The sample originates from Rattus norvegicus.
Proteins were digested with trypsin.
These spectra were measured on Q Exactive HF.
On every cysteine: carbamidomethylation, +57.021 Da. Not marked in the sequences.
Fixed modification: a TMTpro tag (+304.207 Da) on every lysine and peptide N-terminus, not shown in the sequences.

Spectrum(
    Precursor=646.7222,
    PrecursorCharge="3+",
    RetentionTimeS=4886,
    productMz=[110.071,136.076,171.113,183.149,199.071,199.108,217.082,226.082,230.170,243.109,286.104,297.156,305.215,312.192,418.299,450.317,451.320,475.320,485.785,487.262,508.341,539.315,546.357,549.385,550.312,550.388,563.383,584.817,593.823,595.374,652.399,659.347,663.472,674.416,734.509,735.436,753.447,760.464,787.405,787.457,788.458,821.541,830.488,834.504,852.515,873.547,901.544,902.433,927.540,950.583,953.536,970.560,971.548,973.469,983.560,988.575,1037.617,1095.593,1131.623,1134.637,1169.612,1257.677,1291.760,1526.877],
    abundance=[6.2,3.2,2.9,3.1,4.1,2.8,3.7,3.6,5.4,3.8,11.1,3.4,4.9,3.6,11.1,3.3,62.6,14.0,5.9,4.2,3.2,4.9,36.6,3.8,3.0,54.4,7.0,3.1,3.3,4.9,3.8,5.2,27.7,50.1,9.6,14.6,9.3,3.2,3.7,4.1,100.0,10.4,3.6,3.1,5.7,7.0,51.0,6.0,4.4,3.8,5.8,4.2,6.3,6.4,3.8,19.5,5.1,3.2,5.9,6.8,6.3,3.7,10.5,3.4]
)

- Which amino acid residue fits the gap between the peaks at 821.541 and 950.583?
  The spacing comes out at 129.042. That corresponds to glutamate (E), residue mass 129.043.

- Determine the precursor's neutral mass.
  Neutral mass: 1937.145 Da; formula: (m/z − 1.00728) × 3.

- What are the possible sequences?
  * LGAQNLSESALVK - 0.99

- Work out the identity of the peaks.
  * 199.071 = int(SE-18)
* 217.082 = int(SE)
* 243.109 = int(QN)
* 305.215 = intact tag
* 418.299 = b1
* 451.320 = y1
* 475.320 = b2
* 546.357 = b3
* 550.388 = y2
* 663.472 = y3
* 674.416 = b4
* 734.509 = y4
* 760.464 = a5
* 788.458 = b5
* 821.541 = y5
* 873.547 = a6
* 901.544 = b6
* 950.583 = y6
* 970.560 = b7-18
* 971.548 = b7-17
* 988.575 = b7
* 1037.617 = y7
* 1257.677 = b10-18

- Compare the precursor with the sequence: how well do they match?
  Against the calculated m/z of 646.7220, the error is +0.3 ppm.

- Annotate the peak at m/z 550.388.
  The ion observed at m/z 550.388 is y2. It represents the last 2 residues (VK), charge 1+.

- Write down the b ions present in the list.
  b1, b2, b3, b4, b5, b6 and b7.

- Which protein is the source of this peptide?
  Parkinson disease protein 7 homolog (Park7, O88767), residues 77 to 89.